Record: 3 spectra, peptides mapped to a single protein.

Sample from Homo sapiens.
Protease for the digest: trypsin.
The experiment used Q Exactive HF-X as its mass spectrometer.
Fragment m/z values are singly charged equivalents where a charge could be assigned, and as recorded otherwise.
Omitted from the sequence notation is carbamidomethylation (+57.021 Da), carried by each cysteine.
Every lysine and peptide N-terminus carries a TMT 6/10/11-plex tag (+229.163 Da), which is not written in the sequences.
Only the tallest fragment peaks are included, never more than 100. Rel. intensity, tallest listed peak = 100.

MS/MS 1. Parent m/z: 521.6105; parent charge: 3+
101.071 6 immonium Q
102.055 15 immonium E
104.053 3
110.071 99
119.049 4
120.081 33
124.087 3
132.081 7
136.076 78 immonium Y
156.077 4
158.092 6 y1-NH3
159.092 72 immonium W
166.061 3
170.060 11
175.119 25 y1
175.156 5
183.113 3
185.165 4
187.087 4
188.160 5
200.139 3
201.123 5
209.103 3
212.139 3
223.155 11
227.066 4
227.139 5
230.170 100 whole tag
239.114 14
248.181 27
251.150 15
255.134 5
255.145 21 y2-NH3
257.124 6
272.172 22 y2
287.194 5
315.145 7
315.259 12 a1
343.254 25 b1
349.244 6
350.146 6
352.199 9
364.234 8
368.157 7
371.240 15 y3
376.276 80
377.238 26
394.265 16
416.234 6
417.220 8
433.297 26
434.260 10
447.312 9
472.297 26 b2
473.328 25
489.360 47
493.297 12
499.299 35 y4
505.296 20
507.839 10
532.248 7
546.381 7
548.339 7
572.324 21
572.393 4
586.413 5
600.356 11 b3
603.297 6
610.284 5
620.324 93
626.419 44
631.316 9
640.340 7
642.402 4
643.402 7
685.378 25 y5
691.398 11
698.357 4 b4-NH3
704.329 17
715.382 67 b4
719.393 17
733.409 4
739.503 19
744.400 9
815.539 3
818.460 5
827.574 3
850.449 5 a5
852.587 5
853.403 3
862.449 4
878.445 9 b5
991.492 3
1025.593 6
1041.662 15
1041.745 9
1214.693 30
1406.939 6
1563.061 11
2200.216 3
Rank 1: IEQDYWQVPR
Confidence: almost certain

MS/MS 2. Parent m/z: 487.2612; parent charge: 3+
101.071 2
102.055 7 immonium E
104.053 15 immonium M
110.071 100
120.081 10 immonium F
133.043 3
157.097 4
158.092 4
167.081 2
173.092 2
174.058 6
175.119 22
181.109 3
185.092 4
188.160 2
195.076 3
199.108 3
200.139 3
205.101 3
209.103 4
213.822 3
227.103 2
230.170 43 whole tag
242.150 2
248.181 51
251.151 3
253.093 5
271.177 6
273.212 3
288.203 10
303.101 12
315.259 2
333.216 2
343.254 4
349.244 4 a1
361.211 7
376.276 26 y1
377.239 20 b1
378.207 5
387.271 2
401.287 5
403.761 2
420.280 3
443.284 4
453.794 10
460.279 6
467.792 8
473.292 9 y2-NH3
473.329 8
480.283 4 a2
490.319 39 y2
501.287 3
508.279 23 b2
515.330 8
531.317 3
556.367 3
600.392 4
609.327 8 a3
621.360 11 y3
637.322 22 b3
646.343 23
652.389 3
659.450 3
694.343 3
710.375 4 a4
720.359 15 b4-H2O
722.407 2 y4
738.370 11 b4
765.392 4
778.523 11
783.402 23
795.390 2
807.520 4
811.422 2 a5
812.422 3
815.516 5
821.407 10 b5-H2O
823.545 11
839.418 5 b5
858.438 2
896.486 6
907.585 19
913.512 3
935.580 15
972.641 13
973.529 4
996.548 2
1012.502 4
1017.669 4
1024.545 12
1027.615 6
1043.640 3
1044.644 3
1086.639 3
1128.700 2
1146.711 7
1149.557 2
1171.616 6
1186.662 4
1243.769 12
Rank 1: FMETTMNK
Confidence: almost certain

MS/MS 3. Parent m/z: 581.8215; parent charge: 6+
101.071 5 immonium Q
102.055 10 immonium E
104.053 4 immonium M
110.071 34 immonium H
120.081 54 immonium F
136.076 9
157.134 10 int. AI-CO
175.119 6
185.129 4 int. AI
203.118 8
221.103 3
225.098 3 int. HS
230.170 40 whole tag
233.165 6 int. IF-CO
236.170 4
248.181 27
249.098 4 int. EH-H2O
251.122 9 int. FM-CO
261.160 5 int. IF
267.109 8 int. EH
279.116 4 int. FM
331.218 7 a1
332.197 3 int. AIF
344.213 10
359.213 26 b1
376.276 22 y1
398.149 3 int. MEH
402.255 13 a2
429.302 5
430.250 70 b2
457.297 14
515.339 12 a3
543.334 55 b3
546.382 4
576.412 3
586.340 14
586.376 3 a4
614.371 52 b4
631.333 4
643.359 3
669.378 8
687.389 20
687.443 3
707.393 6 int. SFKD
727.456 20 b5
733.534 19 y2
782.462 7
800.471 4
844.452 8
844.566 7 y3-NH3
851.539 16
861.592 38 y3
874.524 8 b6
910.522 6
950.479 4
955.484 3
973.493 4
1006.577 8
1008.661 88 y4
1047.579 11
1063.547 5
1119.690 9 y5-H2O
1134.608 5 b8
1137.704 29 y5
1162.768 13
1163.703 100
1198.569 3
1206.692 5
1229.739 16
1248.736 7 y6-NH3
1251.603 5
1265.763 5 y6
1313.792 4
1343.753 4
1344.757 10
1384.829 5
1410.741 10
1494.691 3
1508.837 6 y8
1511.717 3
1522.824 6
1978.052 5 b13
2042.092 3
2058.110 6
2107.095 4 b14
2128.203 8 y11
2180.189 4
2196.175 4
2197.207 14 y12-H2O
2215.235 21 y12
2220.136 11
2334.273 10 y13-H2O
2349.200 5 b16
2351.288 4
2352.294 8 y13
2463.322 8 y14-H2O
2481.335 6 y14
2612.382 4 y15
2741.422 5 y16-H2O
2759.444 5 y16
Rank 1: EAIAIFMEHSFKDENQEFQKK
Confidence: almost certain

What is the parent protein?
Guanylate-binding protein 6 (GBP6, Q6ZN66).

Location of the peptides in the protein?
EAIAIFMEHSFKDENQEFQKK (362-382), FMETTMNK (383-390), IEQDYWQVPR (442-451).

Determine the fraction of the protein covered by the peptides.
The sequence coverage is 39 of 633 residues, equal to 6%.